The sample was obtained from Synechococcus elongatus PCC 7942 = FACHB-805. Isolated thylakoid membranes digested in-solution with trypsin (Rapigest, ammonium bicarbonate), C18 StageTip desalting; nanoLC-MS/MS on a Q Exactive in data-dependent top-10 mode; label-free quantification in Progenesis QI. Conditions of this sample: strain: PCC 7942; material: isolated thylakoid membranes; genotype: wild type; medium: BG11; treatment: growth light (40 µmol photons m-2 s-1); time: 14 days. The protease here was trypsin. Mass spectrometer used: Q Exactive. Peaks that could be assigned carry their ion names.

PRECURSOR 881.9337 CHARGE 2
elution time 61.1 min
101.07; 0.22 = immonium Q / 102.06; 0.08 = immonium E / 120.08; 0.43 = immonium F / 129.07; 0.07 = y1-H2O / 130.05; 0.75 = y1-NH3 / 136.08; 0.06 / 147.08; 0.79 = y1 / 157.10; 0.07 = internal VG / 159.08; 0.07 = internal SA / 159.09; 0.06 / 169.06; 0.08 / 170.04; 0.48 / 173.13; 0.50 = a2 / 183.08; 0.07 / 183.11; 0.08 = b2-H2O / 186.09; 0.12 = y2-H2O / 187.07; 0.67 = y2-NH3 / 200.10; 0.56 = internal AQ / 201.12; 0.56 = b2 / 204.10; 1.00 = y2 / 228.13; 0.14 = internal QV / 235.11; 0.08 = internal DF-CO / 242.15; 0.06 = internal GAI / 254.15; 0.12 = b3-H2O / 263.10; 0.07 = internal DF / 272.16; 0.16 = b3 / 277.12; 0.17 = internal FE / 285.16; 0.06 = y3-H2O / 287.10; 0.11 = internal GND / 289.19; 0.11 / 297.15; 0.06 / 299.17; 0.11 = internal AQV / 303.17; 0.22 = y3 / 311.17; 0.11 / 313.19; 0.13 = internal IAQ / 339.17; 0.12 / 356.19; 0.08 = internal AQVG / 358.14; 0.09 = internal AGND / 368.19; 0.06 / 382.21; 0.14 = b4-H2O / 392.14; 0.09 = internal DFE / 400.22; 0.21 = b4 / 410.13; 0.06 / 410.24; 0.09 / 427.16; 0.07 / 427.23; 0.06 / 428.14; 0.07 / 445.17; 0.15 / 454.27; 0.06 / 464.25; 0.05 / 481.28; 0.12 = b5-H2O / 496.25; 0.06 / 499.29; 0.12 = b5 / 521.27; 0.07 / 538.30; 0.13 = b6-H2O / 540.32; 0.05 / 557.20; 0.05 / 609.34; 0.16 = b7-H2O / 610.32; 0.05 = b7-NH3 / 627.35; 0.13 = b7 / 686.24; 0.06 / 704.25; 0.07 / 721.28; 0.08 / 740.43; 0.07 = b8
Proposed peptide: SIAQVGAISAGNDFEVGQ
How sure: 0.99
Modifications: none; Chemical formula: C75H119N21O28; Calculated monoisotopic mass: 1761.8533 Da; Precursor mass error: -0.3 ppm; Stretches of unproven order: S1-I2, G6-A7, S9-E15